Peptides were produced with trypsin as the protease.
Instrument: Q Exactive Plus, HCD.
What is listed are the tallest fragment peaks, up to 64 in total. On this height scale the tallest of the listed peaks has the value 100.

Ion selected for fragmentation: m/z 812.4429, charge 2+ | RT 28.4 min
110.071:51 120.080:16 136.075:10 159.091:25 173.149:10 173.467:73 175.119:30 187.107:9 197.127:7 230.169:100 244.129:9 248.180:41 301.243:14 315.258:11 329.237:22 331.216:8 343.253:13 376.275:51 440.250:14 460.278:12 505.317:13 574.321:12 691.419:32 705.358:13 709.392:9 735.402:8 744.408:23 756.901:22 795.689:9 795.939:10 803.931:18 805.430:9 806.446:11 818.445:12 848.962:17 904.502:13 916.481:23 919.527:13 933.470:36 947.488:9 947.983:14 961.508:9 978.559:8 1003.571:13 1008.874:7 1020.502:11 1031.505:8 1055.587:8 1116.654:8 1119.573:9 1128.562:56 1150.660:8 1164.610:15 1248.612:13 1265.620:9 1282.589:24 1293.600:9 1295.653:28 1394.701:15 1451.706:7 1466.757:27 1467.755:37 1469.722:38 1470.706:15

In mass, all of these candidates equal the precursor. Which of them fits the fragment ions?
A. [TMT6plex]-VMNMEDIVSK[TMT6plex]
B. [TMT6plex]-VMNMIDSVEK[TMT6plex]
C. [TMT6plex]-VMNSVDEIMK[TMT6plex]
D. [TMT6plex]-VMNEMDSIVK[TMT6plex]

Candidate B. Matched ions (b and y): 9 for A, 16 for B, 7 for C and 7 for D.

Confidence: 0.99
Fragment annotation: y1 376.275 | y2 505.317 | y4 691.419 | y5 806.446 | y6 919.527 | y8 1164.610 | y9 1295.653 | b1 329.237 | b2 460.278 | b3 574.321 | b4 705.358 | b5 818.445 | b6 933.470 | b7 1020.502 | b8 1119.573 | b9 1248.612 | a1 301.243 | precursor-NH3^2+ 803.931 | intact tag 230.169